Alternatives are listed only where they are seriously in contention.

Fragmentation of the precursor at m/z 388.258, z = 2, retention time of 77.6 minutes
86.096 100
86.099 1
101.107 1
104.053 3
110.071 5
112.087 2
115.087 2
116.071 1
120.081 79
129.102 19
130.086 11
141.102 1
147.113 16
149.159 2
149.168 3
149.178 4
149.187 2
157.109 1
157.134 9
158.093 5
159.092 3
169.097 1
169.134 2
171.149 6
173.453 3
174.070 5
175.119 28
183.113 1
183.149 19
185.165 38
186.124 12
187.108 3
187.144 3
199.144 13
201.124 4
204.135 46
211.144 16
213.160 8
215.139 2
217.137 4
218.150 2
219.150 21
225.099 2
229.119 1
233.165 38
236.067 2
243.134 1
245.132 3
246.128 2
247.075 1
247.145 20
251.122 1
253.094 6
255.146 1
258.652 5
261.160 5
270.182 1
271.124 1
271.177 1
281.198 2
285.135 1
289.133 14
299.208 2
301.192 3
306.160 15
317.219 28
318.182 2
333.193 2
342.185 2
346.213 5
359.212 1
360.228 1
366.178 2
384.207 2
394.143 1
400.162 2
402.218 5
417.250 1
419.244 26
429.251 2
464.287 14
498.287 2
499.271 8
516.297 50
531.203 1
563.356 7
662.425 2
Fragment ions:
147.113  y1 +K
204.135  y2 +G
317.219  y3 +L
464.287  y4 +F
563.356  y5 +V
662.425  y6 +V
213.160  b2 +IV
129.102  y1-18
130.086  y1-17
186.124  y2-18
187.108  y2-17
299.208  y3-18
185.165  a2
171.149  int. VV-28
199.144  int. VV
219.150  int. VF-28
233.165  int. FL-28
247.145  int. VF
261.160  int. FL
318.182  int. FLG
346.213  int. VVF
360.228  int. VFL
417.250  int. VFLG
86.096  imm. L/I
101.107  imm. K
120.081  imm. F
Possible sequences:
1. IVVFLGK: 99%
Mods: none
Theoretical neutral mass: 774.5004 Da
Backbone bonds with an ion: 6 of 6
From protein: Uracil-DNA glycosylase, family 4 (HMPREF0397_1577, D5REE2)
Position in protein: 122-128
Precursor neutral mass: 774.501 Da
Residues the ladder does not order: none

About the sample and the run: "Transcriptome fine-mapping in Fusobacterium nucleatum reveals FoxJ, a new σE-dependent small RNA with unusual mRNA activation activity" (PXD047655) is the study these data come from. Derived from Fusobacterium nucleatum subsp. nucleatum ATCC 23726. Gel band excision with in-gel trypsin digestion, or reduction/alkylation, acetone precipitation, Lys-C/trypsin digestion of total protein; nanoLC-MS/MS on Orbitrap Fusion ETD with EASY-nLC 1000; MaxQuant label-free quantification. Conditions of this sample: strain: ATCC 23726; material: cells; genome: NZ_CP028109.1. Enzyme: trypsin. Data were collected with HCD fragmentation on Orbitrap Fusion.